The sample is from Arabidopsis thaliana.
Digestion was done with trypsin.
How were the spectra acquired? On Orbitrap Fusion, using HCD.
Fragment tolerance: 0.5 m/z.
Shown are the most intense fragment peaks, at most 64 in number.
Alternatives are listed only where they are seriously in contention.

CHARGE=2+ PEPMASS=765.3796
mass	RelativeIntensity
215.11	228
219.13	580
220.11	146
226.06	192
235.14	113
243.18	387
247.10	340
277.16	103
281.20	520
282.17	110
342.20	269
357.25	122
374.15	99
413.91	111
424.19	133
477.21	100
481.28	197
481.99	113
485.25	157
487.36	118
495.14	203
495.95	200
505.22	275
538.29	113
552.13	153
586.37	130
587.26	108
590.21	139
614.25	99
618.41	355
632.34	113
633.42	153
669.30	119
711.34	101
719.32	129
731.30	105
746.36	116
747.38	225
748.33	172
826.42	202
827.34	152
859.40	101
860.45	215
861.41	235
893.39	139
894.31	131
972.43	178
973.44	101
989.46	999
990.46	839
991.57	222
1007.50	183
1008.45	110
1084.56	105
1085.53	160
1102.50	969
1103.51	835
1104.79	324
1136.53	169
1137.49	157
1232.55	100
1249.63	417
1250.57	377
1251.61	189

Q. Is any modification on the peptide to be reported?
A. No, there is none to report.

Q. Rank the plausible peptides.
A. IENKPEDYIFVY, firm, 99%

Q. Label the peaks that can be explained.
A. 281.20 (y2); 243.18 (b2); 357.25 (b3); 485.25 (b4); 711.34 (b6); 826.42 (b7); 413.91 (b7++); 989.46 (b8); 1102.50 (b9); 1249.63 (b10); 972.43 (b8-NH3); 1084.56 (b9-H2O); 1085.53 (b9-NH3); 1232.55 (b10-NH3); 215.11 (a2); 973.44 (b8-NH3 isotope); 1103.51 (b9 isotope); 1250.57 (b10 isotope)

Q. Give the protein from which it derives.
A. Violaxanthin de-epoxidase, chloroplastic (VDE1, Q39249), residues 299 to 310 (shared; other genes: 2).

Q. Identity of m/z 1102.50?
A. The ion at m/z 1102.50 is b9, corresponding to the first 9 residues (IENKPEDYI), charge 1+.